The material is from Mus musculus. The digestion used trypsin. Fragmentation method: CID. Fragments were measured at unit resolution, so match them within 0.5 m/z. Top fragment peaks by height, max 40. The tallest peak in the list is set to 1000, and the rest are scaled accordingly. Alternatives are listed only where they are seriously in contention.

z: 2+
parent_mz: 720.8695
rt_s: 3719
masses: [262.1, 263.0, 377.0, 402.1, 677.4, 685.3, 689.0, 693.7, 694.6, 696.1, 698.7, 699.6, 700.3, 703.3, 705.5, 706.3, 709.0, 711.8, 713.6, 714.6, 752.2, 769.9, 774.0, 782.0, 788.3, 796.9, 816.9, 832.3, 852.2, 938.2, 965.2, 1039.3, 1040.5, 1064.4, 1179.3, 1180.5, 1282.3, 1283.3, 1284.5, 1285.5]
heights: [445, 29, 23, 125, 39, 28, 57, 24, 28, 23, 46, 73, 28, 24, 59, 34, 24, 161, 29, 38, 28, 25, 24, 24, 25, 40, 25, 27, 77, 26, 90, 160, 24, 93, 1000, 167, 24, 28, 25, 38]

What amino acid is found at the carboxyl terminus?
Arginine, written R.

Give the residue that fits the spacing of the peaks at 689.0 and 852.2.
Peak-to-peak difference 163.2; matches tyrosine (Y), residue mass 163.1.

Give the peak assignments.
y2+ at 262.1 | y3+ at 377.0 | b2+ at 402.1 | b4+ at 689.0 | precursor-H2O++ at 711.8 | y6+ at 752.2 | b5+ at 852.2 | y7+ at 938.2 | b6+ at 965.2 | y8+ at 1039.3 | y8+ isotope at 1040.5 | b7+ at 1064.4 | b8+ at 1179.3 | b8+ isotope at 1180.5

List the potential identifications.
(tmt)-GDTWYLVDSR [very strong, 99%]

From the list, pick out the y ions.
y2, y3, y6, y7 and y8.